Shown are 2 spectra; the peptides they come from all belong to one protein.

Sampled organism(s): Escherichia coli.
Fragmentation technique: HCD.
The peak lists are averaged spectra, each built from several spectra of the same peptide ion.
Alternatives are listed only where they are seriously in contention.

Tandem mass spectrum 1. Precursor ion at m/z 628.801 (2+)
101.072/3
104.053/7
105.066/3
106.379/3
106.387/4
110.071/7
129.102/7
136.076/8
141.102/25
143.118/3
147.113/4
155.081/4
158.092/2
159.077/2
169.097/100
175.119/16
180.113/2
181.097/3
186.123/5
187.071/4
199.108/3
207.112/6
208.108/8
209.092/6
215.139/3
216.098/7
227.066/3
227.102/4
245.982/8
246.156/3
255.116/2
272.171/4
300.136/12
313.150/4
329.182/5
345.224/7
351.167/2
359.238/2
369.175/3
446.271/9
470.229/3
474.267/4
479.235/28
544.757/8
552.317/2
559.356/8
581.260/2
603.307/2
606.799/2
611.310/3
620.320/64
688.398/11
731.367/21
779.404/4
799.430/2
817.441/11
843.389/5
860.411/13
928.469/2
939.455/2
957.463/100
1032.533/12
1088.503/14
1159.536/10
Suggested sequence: PAMPEGAEEGIR 99%
Peak annotations: b2 169.10; y9 957.46; y9 2+ 479.24; a2 141.10; y7 731.37; y1 175.12; y10 1088.50; y8 860.41; b3 300.14; y11 1159.54; y10 2+ 544.76; imm. M 104.05; y3 345.22; internal PE-H2O 209.09; y8-NH3 843.39; internal PE 227.10; internal EG 187.07; y4 474.27; internal PE-CO 199.11; y9-H2O 2+ 470.23; y9-H2O 939.46; y1-NH3 158.09; internal EG-CO 159.08; y5 603.31

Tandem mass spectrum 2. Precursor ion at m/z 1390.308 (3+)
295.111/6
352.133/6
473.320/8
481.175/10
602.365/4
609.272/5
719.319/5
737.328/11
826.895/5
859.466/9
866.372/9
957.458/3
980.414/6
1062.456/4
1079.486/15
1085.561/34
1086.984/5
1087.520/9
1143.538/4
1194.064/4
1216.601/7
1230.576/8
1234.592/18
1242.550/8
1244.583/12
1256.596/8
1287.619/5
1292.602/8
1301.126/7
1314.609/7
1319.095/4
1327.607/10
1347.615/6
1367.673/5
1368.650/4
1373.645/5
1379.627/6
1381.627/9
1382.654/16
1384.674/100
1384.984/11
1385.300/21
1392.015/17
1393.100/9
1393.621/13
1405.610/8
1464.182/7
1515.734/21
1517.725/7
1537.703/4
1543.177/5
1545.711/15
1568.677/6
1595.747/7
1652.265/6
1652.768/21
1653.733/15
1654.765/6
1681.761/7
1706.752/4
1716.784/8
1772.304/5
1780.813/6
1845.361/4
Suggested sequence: MYGEKQENVYYYITTLNENYHMPAMPEGAEEGIRK 99%
Peak annotations: y13 1384.67; y10 1085.56; y15 1652.77; y14 1515.73; y24 2+ 1382.65; b9 1079.49; y26 2+ 1545.71; b22 2+ isotope 1393.62; y22 2+ 1244.58; b6 737.33; b4 481.18; b21 2+ 1327.61; b7 866.37; y8 859.47; b22 2+ 1393.10; b10 1242.55; y29 2+ 1716.78; y4 473.32; b11 1405.61; y23-NH3 2+ 1292.60; y25 2+ 1464.18; y11 1216.60; y23 2+ 1301.13; b13 1681.76; b2 295.11; b12 1568.68; y28 2+ 1652.27; b3 352.13; b8 980.41; y30 2+ 1780.81; y12 1287.62; b5 609.27; y24-H2O 2+ 1373.65; y30-NH3 2+ 1772.30; y19 2+ 1086.98; y13-NH3 1367.67; b6-H2O 719.32; y15 2+ 826.90; y5 602.37; y21 2+ 1194.06; b9-NH3 1062.46; y20 2+ 1143.54; b21-NH3 2+ 1319.10

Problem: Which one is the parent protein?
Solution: Pyruvate dehydrogenase E1 component (aceE, P0AFG8).

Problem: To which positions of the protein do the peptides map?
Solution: MYGEKQENVYYYITTLNENYHMPAMPEGAEEGIRK (678-712), PAMPEGAEEGIR (700-711).

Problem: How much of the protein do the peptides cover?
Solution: Sequence coverage: 35/887 residues, 4%.